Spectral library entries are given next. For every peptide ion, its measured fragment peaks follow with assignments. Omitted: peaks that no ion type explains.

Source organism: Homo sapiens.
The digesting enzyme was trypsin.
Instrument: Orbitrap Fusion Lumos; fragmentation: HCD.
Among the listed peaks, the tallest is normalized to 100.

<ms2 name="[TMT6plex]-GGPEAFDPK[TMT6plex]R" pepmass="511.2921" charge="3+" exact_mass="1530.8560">
<mz_array>120.080 158.092 175.119 230.170 306.705 315.219 344.215 481.788 570.310 612.403 629.422 641.348 788.423 903.440</mz_array>
<intensity_array>20 4 22 50 9 100 5 6 17 6 7 10 6 50</intensity_array>
<annotation>"imm. F" "y1-NH3" "y1" "intact tag" "y3-NH3++" "y3++" "b2" "y6++" "b4" "y3-NH3" "y3" "b5" "b6" "b7"</annotation>
</ms2>
Posterior probability: 0.95

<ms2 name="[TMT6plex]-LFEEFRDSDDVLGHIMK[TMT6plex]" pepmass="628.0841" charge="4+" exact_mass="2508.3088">
<mz_array>110.071 120.081 167.092 195.088 223.155 230.170 251.150 272.135 308.172 343.255 376.276 379.234 407.745 464.285 490.324 507.317 583.806 584.309 587.978 619.370 620.399 623.833 630.647 630.981 668.343 684.835 720.411 733.345 742.349 748.407 757.461 791.882 814.480 848.426 848.926 868.427 876.934 945.466 945.965</mz_array>
<intensity_array>57 10 10 8 6 18 5 7 5 6 28 12 6 3 3 100 3 3 5 6 58 3 7 11 3 13 4 3 79 14 5 31 10 20 25 3 87 5 7</intensity_array>
<annotation>"imm. H" "imm. F" "internal-GH-CO" "internal-GH" "internal-HI-CO" "intact tag" "internal-HI" "internal-RD" "internal-LGH" "b1" "y1" "y4++" "y5++" "y6++" "b2" "y2" "b7++" "b7++ isotope" "y13+++" "b3" "y3" "parent-NH3++++" "b14+++" "b14+++ isotope" "b15+++" "b9++" "a4" "b10-H2O++" "b10++" "b4" "y4" "b11++" "y5" "b12++" "b12++ isotope" "b13-NH3++" "b13++" "b14++" "b14++ isotope"</annotation>
</ms2>
Posterior probability: 0.99

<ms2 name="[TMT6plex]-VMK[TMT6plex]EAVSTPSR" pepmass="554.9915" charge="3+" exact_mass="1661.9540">
<mz_array>158.091 175.119 230.170 301.245 329.236 342.176 473.793 509.311 547.284 548.988 558.848 602.363 643.884 646.351 667.872</mz_array>
<intensity_array>9 74 100 12 9 19 23 38 9 11 22 35 15 8 20</intensity_array>
<annotation>"y1-NH3" "y1" "intact tag" "a1" "b1" "y3-NH3" "b4++" "b5++" "y5" "parent-H2O+++" "b6++" "b7++" "b8-H2O++" "y6" "y10++"</annotation>
</ms2>
Posterior probability: 0.99

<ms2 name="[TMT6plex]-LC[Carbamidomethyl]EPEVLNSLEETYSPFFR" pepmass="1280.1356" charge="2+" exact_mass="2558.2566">
<mz_array>175.119 230.170 305.164 315.258 343.255 503.286 549.280 566.306 604.331 632.328 636.322 858.425 917.445 957.488 1046.497 1070.588 1175.527 1271.133 1375.657 1489.705 1602.777</mz_array>
<intensity_array>26 71 12 30 65 43 19 22 58 100 14 48 32 55 22 24 13 42 19 21 13</intensity_array>
<annotation>"y1" "intact tag" "y2-NH3" "a1" "b1" "b2" "y4-NH3" "y4" "a3" "b3" "y5-NH3" "b5" "y7" "b6" "y8" "b7" "y9" "parent-H2O++" "y11" "y12" "y13"</annotation>
</ms2>
Posterior probability: 0.99